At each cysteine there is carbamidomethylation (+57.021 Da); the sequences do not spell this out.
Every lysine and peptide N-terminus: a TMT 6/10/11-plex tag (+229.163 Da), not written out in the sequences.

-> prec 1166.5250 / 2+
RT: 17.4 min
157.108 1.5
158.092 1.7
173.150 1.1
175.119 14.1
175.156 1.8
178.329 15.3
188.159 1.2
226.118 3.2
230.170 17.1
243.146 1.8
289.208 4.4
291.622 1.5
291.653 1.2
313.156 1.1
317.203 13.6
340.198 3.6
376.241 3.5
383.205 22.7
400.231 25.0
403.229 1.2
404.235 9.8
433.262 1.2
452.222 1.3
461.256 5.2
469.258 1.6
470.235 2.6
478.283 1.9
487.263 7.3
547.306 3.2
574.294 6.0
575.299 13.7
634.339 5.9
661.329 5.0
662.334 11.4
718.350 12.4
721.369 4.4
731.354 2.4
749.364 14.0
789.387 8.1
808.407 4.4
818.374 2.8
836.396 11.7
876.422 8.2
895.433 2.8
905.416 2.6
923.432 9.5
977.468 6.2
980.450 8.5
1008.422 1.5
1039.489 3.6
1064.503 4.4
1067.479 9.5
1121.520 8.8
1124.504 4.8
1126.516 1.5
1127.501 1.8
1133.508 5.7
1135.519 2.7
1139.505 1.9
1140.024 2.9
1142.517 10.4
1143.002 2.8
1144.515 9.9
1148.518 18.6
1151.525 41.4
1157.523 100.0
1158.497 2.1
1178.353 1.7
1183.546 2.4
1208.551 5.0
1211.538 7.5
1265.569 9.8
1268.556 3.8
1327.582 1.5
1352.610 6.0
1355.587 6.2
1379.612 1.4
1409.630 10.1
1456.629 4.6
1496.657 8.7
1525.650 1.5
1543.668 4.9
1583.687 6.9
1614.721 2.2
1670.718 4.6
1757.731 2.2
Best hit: SSGNSSSSGSGSGSTSAGSSSPGAR [secure]
Modified residues: only the fixed ones
Molecular formula: C84[13C]4H147N30[15N]O43
Calculated monoisotopic mass: 2331.0374 Da
Matched intensity: 77%
Protein: Aspartyl/asparaginyl beta-hydroxylase (ASPH, Q12797)
Protein positions: 9-33
Taxon: Homo sapiens
Residues the ladder does not order: P22-A24
Fragment annotation: 1157.523 parent-H2O 2+, 400.231 y4, 383.205 y4-NH3, 230.170 whole tag, 175.119 y1, 749.364 b6, 575.299 b4, 317.203 b1, 718.350 y8, 836.396 b7, 662.334 b5, 1409.630 y17, 404.235 b2, 1265.569 y15, 923.432 b8, 1067.479 b10, 1121.520 y13, 1496.657 y18, 980.450 b9, 876.422 y10, 789.387 y9, 1211.538 b12, 487.263 y5, 1583.687 y19, 977.468 y11, 1355.587 b14, 574.294 y6, 1352.610 y16, 634.339 a5, 461.256 b3, 1208.551 y14, 661.329 y7, 1543.668 b16, 1124.504 b11, 1670.718 y20, 1456.629 b15, 1064.503 y12, 289.208 a1, 808.407 a7, 721.369 a6, 1268.556 b13, 1039.489 a10, 376.241 a2, 226.118 PGA internal, 547.306 a4, 895.433 a8, 905.416 b8-H2O, 470.235 y5-NH3, 1183.546 a12, 731.354 b6-H2O, 1614.721 b17, 158.092 y1-NH3, 469.258 y5-H2O, 1525.650 b16-H2O, 1008.422 y24 2+, 157.108 y1-H2O, 433.262 a3

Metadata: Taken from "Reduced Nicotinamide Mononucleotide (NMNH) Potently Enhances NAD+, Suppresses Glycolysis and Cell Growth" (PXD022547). The sample material stems from Homo sapiens. Recorded for this sample: material: cultured cells. Proteolysis was carried out with trypsin. Precursors were fragmented using HCD; instrument: Orbitrap Fusion Lumos.